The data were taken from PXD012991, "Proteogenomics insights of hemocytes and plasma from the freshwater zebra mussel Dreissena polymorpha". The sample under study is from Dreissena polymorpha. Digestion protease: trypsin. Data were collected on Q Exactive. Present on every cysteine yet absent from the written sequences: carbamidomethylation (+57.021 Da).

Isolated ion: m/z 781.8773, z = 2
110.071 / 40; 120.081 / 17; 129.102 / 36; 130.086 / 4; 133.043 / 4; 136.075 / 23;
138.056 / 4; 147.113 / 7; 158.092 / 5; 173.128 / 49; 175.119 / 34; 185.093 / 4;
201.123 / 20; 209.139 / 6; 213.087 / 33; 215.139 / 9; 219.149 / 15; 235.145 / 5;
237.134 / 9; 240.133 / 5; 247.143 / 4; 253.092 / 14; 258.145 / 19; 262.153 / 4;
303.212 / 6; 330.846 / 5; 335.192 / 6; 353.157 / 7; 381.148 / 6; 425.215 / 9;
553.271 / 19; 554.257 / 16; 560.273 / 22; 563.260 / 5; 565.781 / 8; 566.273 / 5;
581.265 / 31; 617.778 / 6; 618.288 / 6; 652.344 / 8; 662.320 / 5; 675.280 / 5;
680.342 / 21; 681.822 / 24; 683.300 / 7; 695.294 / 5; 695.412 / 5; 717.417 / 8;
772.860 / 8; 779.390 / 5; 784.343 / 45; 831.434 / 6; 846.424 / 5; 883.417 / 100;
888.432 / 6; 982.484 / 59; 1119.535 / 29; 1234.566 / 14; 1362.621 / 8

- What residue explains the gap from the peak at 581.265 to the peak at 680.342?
  Gap of 99.077 observed, consistent with residue mass 99.068 for valine (V).

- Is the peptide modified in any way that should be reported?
  No, none to report.

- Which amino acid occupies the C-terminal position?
  R (arginine).

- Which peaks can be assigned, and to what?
  imm(H): 110.071
imm(Y): 136.075
y1-NH3: 158.092
a2: 173.128
y1: 175.119
b2: 201.123
internal HV-CO: 209.139
internal HV: 237.134
b3-H2O: 240.133
internal DH: 253.092
b3: 258.145
y2: 262.153
y3: 425.215
a6: 553.271
y4: 554.257
y9++: 560.273
b6-H2O: 563.260
b6: 581.265
y10++: 617.778
a7: 652.344
b7-H2O: 662.320
b7: 680.342
y12++: 681.822
y5: 683.300
p-H2O++: 772.860
b8: 779.390
y6: 784.343
y7: 883.417
y8: 982.484
y9: 1119.535
y10: 1234.566
y12: 1362.621

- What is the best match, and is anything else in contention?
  {"SLGADHVVTEEYSR": "99%"}

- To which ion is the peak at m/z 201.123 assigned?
  The peak at m/z 201.123 comes from b2, that is, the first 2 residues (SL), charge 1+.

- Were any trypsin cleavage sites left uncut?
  None were missed.

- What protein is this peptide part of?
  Enoyl-[acyl-carrier-protein] reductase, mitochondrial (DPMN_128372, A0A9D4H3S2), residues 225 to 238.